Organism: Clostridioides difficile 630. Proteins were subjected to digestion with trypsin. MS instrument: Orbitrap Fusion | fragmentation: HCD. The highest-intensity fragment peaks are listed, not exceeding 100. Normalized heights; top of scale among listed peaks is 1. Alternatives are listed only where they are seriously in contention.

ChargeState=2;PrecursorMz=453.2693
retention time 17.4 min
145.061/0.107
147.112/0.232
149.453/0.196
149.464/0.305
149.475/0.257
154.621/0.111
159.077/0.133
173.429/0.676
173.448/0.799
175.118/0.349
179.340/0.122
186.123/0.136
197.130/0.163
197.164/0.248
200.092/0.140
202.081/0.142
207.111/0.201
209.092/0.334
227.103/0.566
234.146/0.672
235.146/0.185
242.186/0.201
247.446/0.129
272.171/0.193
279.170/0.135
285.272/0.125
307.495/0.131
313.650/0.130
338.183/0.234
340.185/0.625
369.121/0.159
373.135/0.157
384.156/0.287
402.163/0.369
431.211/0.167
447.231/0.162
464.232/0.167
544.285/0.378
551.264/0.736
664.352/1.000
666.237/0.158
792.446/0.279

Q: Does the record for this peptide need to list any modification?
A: No, none.

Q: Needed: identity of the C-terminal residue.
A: Lysine, i.e. K.

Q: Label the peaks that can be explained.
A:
m/z 147.112: y1
m/z 234.146: y2
m/z 242.186: b2
m/z 431.211: internal ISTE
m/z 464.232: y4
m/z 551.264: y5
m/z 664.352: y6
m/z 792.446: y7

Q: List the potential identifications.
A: IKISTESK - secure, 99%

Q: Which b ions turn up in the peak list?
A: b2.

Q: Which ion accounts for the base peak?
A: m/z 664.352 is labelled y6, which refers to the last 6 residues (ISTESK), charge 1+.

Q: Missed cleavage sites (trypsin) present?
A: The enzyme failed to cut after K2, giving a count of 1.